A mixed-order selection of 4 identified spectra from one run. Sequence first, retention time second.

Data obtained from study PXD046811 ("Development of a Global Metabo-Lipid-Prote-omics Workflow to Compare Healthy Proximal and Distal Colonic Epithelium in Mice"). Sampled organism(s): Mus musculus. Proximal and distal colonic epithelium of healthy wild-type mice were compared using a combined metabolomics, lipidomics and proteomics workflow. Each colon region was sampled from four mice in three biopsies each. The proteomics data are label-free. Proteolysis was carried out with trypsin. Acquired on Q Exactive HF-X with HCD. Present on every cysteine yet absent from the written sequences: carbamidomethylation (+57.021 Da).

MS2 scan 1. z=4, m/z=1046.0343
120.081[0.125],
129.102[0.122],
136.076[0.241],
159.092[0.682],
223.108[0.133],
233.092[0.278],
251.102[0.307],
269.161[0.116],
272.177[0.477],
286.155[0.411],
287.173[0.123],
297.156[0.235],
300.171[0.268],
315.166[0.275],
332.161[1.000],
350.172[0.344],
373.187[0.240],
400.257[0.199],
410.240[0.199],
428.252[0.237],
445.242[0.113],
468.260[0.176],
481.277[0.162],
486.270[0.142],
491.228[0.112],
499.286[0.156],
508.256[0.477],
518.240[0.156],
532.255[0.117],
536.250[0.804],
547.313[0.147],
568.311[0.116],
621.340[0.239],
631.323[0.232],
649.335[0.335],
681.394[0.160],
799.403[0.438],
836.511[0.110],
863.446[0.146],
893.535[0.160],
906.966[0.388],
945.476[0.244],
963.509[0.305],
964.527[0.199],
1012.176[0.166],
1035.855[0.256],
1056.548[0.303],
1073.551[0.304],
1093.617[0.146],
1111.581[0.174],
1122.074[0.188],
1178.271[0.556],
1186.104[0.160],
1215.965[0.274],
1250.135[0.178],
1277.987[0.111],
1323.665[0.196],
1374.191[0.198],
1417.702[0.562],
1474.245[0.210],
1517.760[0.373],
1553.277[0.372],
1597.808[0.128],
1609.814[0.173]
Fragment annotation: 120.081 (immonium F); 129.102 (y1-H2O); 136.076 (immonium Y); 159.092 (immonium W); 223.108 (a2); 233.092 (b2-H2O); 251.102 (b2); 272.177 (internal WI-CO); 286.155 (internal VW); 300.171 (internal WI); 315.166 (internal IGGS); 332.161 (b3-H2O); 350.172 (b3); 373.187 (internal SVW); 486.270 (internal SVWI); 508.256 (a4); 518.240 (b4-H2O); 536.250 (b4); 547.313 (y10^2); 621.340 (a5); 631.323 (b5-H2O); 649.335 (b5); 799.403 (y14^2); 836.511 (y7); 863.446 (y15^2); 893.535 (y8); 906.966 (y16^2); 945.476 (y24^3); 1012.176 (y26^3); 1035.855 (y27^3); 1056.548 (y18^2); 1073.551 (y28^3); 1093.617 (y10); 1122.074 (y19^2); 1178.271 (y32^3); 1186.104 (y20^2); 1215.965 (y33^3); 1250.135 (y21^2); 1277.987 (y34^3); 1323.665 (y22^2); 1374.191 (y23^2); 1417.702 (y24^2); 1474.245 (y25^2); 1517.760 (y26^2); 1553.277 (y27^2); 1597.808 (y14); 1609.814 (y28^2)
Possible sequences: {"YSVWIGGSILASLSTFQQMWISKPEYDEAGPSIVHRK": "confident, 99%"}
Elution time: 129.1 minutes

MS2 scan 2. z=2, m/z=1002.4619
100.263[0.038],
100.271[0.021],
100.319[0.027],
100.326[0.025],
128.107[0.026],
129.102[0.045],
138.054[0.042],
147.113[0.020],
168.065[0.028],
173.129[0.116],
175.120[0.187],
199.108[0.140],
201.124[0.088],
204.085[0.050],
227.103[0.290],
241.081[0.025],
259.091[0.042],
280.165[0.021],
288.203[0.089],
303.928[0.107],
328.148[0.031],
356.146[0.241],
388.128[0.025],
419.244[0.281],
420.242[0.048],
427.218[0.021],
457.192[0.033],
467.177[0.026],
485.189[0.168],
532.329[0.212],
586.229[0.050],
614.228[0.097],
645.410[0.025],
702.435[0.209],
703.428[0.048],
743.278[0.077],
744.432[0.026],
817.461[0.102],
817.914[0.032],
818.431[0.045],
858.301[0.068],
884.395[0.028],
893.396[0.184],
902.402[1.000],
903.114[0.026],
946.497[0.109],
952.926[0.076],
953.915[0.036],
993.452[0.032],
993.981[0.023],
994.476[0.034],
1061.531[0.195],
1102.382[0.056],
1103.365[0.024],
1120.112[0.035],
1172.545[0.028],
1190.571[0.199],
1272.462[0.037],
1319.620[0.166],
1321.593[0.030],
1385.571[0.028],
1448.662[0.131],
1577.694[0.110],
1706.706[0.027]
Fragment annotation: 173.129 (a2); 175.120 (y1); 199.108 (internal TP); 201.124 (b2); 227.103 (internal PE); 241.081 (internal EE-H2O); 259.091 (internal EE); 280.165 (b3-H2O); 288.203 (y2); 328.148 (internal TPE); 356.146 (internal PEE); 419.244 (y3); 427.218 (b4); 457.192 (internal TPEE); 485.189 (internal PEEE); 532.329 (y4); 614.228 (internal PEEEE); 645.410 (y5); 702.435 (y6); 743.278 (internal PEEEEE); 817.461 (y7); 893.396 (y15-H2O^2); 902.402 (y15^2); 946.497 (y8); 952.926 (y16^2); 993.452 (prec-H2O^2); 1061.531 (y9); 1190.571 (y10); 1319.620 (y11); 1448.662 (y12); 1577.694 (y13)
Possible sequences: {"VTPEEEEEDEDGIIMIR": "confident, 99%"}
Elution time: 82.3 minutes

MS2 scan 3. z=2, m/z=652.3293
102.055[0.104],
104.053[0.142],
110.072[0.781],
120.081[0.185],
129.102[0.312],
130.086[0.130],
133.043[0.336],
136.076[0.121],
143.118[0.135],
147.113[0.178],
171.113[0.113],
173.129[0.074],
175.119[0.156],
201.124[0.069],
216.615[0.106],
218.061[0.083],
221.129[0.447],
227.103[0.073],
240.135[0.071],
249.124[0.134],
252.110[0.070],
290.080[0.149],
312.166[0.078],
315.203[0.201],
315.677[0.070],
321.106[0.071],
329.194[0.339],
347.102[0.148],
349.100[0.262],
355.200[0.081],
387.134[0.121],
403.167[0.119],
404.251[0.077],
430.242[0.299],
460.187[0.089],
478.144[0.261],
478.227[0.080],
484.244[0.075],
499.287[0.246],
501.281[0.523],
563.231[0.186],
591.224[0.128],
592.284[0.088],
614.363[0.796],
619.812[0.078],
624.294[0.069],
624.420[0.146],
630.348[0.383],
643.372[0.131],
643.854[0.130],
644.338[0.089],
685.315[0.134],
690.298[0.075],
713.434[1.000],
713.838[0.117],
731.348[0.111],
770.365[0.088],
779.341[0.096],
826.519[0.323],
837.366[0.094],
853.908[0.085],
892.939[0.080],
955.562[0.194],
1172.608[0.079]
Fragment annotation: 102.055 (immonium E); 104.053 (immonium M); 133.043 (immonium C(cam)); 175.119 (y1); 218.061 (internal GC); 290.080 (internal CE); 312.166 (y3-NH3); 321.106 (a3); 329.194 (y3); 347.102 (internal GCE); 349.100 (b3); 403.167 (internal CEI); 430.242 (y4); 460.187 (internal GCEI); 478.144 (b4); 501.281 (y5); 563.231 (a5); 591.224 (b5); 614.363 (y6); 690.298 (b6); 713.434 (y7); 826.519 (y8); 955.562 (y9); 1172.608 (y11)
Possible sequences: {"MGCEIVIATPGR": "confident, 99%"}
Elution time: 68.4 minutes

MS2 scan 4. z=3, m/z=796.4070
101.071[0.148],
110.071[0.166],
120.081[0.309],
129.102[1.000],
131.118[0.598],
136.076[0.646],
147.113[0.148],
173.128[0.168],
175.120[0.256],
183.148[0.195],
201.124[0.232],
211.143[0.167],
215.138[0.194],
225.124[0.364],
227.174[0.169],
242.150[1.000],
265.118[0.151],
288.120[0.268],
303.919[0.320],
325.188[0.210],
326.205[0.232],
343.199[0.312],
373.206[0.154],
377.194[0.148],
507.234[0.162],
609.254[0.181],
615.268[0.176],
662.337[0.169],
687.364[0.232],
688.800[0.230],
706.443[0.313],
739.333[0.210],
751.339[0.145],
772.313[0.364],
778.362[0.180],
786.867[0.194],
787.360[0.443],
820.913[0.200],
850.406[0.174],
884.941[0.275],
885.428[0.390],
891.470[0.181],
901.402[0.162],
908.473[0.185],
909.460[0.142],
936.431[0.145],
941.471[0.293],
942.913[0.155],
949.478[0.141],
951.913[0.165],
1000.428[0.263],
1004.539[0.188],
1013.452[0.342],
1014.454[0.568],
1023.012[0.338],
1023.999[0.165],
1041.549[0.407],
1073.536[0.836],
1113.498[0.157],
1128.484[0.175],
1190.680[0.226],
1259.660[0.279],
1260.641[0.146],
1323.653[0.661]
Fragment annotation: 101.071 (immonium Q); 129.102 (y1-H2O); 136.076 (immonium Y); 147.113 (y1); 225.124 (b2-NH3); 242.150 (b2); 325.188 (b3-H2O); 343.199 (b3); 609.254 (y5); 662.337 (y11^2); 772.313 (y6); 884.941 (y15^2); 936.431 (y8-CH4SO); 941.471 (y16^2); 1000.428 (y8); 1023.012 (y17^2); 1073.536 (y18^2); 1113.498 (y9); 1259.660 (y11-CH4SO); 1323.653 (y11)
Possible sequences: {"IQTYLESTKPIIDLYEEM(ox)GK": "confident, 99%"}
Elution time: 92.2 minutes